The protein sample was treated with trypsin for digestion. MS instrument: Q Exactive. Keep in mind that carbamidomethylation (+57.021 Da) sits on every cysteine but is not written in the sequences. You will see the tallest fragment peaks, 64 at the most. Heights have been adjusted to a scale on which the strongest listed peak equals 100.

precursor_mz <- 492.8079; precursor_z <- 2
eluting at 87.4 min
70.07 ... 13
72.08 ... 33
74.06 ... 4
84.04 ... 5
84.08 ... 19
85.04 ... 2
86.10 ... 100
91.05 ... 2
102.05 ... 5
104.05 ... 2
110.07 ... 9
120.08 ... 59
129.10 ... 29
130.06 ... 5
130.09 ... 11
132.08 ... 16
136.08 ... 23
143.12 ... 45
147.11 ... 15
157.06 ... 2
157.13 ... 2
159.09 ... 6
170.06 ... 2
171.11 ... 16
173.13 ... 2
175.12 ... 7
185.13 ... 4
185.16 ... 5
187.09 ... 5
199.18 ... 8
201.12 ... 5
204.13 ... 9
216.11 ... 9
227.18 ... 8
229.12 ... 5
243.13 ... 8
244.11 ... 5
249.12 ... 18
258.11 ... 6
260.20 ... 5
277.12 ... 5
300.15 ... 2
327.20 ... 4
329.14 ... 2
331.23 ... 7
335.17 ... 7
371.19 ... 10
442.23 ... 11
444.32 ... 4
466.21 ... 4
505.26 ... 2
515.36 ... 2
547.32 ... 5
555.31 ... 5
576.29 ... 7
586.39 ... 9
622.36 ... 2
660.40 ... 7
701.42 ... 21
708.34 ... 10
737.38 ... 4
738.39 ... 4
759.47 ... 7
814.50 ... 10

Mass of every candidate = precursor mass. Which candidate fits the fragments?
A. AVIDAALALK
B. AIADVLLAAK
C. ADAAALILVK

Answer: A
In terms of matched b and y ions, the counts are 9 for A, 4 for B and 3 for C.

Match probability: 99%
Labelled peaks: 72.08 is Imm-V, 84.08 is Imm-K-NH3, 86.10 is Imm-L/I, 129.10 is y1-H2O, 130.09 is y1-NH3, 143.12 is a2, 147.11 is y1, 157.13 is internal AL-CO, 171.11 is b2, 185.13 is internal AL, 201.12 is internal ID-CO, 229.12 is internal ID, 258.11 is internal DAA, 260.20 is y2, 300.15 is internal IDA, 327.20 is internal AALA, 331.23 is y3, 371.19 is internal IDAA, 444.32 is y4, 515.36 is y5, 586.39 is y6, 701.42 is y7, 814.50 is y8